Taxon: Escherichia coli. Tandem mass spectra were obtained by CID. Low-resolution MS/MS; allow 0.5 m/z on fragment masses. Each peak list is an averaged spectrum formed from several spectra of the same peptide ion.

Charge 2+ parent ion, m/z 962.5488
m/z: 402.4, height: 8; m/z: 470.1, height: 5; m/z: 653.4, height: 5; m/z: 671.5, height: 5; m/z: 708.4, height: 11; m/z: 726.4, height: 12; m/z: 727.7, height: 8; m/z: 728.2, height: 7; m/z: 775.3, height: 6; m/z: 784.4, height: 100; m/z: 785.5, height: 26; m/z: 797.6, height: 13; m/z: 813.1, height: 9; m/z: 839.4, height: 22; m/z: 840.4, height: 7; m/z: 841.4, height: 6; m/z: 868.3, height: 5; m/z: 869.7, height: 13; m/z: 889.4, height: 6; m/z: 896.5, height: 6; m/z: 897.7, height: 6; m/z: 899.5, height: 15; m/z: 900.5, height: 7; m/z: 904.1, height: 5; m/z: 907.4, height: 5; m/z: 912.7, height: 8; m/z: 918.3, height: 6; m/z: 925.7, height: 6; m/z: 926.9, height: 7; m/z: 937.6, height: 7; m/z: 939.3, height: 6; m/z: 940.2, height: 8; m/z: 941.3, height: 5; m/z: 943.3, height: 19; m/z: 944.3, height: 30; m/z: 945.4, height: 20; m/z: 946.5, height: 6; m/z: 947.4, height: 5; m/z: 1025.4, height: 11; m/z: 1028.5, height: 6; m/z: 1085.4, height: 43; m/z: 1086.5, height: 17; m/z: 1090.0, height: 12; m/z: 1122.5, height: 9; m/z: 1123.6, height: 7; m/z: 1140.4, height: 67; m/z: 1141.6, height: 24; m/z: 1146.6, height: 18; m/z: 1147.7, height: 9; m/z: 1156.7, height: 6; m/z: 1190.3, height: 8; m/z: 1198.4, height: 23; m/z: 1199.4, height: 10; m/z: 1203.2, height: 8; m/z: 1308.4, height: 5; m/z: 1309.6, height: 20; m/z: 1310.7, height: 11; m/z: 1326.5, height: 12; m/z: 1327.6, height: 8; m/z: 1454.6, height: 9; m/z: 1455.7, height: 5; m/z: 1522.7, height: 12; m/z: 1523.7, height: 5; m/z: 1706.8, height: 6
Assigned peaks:
784.4 → y7
899.5 → y8
1028.5 → y9
1085.4 → y10
1198.4 → y11
1326.5 → y12
1454.6 → y13
727.7 → y13²⁺
813.1 → y15²⁺
869.7 → y16²⁺
470.1 → b5
726.4 → b7
839.4 → b8
896.5 → b9
1025.4 → b10
1140.4 → b11
1522.7 → b14
797.6 → b15²⁺
1706.8 → b16
1309.6 → y12-NH3
708.4 → b7-H2O
1122.5 → b11-H2O
785.5 → y7 M+1
840.4 → b8 M+1
900.5 → y8 M+1
1086.5 → y10 M+1
1141.6 → b11 M+1
1199.4 → y11 M+1
1310.7 → y12-NH3 M+1
1327.6 → y12 M+1
1455.7 → y13 M+1
1523.7 → b14 M+1
Proposed sequence: VSLGLKQLGEDPWVAIAK
Confidence in the match: almost certain, 99%
Modifications: none
Chemical formula: C89H146N22O25
Source protein: Small ribosomal subunit protein bS1 (rpsA, P0AG67)
Location: 255-272
Protein's organism: Escherichia coli
Stretches of unproven order: V1-S2, G4-L5, P12-V14, A17-K18